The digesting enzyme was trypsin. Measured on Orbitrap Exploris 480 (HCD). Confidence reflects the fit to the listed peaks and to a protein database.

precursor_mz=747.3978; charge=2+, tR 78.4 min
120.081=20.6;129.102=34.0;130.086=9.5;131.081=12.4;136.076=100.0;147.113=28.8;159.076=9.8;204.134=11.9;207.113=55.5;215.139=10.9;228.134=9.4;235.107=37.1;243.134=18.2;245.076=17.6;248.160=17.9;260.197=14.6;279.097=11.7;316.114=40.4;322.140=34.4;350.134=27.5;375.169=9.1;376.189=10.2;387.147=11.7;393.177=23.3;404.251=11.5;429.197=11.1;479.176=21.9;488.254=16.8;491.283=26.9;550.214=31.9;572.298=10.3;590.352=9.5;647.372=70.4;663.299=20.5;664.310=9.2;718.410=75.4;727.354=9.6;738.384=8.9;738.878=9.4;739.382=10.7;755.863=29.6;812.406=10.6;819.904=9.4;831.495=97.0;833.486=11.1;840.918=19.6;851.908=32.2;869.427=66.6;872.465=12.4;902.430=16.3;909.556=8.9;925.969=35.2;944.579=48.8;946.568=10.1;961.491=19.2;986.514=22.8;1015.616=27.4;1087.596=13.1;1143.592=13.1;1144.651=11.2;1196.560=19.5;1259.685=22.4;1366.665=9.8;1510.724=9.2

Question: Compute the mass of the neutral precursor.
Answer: Multiplying (m/z − 1.00728) by 2 gives a neutral mass of 1492.781 Da.

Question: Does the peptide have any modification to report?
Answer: No reportable modification.

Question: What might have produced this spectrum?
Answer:
1) AYDEAILAGVSGVTK, 99%

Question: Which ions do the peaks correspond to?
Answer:
129.102  y1-H2O
130.086  y1-NH3
136.076  immonium Y
147.113  y1
207.113  a2
228.134  int AGV
235.107  b2
245.076  int DE
248.160  y2
279.097  int YD
316.114  int DEA
322.140  a3
350.134  b3
404.251  y4
429.197  int DEAI
479.176  b4
491.283  y5
550.214  b5
590.352  y6
647.372  y7
663.299  b6
718.410  y8
738.384  precursor-H2O²⁺
738.878  precursor-NH3²⁺
739.382  precursor-NH3²⁺ M+1
831.495  y9
944.579  y10
1015.616  y11
1144.651  y12
1259.685  y13
Likely interfering peptide: SAYALGGLGSGIC[Carbamidomethyl]QDKEEFLK, 3+, precursor 748.37. Ions: b2 159.076, y2 260.197, b4 393.177, y9 1196.560, y11 1366.665, y13 1510.724